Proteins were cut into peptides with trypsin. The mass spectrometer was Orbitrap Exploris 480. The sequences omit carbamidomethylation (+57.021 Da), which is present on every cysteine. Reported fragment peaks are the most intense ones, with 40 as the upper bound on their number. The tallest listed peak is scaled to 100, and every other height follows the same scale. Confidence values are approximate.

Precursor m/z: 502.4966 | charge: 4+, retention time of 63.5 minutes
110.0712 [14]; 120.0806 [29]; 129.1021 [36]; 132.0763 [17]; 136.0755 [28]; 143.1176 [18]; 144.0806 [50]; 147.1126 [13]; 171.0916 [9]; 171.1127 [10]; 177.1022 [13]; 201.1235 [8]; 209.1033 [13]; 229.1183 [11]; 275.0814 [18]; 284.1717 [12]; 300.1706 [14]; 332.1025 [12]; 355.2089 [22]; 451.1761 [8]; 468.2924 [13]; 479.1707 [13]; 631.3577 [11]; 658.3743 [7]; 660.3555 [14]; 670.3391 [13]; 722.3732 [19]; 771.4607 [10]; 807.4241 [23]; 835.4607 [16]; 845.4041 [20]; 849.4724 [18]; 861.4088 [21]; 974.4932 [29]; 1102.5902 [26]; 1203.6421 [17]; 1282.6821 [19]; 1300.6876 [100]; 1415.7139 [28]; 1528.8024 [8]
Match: NCGFIDPTKLDDYLAHK
Match confidence: 99%
Elemental formula: C89H135N23O28S | Calculated mass: 2005.9568 Da | Mass error: +0.3 ppm | Matched intensity: 67% | Backbone bonds with an ion: 14 of 16 | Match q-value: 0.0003 | Neutral mass: 2005.957 Da | Order taken from the database: N1-C2
Peak labels: 110.0712 [immonium H], 120.0806 [immonium F], 129.1021 [y1-18], 136.0755 [immonium Y], 147.1126 [y1], 201.1235 [internal-ID-28], 209.1033 [internal-AH], 229.1183 [internal-ID], 275.0814 [b2], 284.1717 [y2], 332.1025 [b3], 355.2089 [y3], 451.1761 [a4], 468.2924 [y4], 479.1707 [b4], 631.3577 [y5], 670.3391 [internal-PTKLDD], 861.4088 [y7], 974.4932 [y8], 1102.5902 [y9], 1203.6421 [y10], 1282.6821 [y11-18], 1300.6876 [y11], 1415.7139 [y12], 1528.8024 [y13]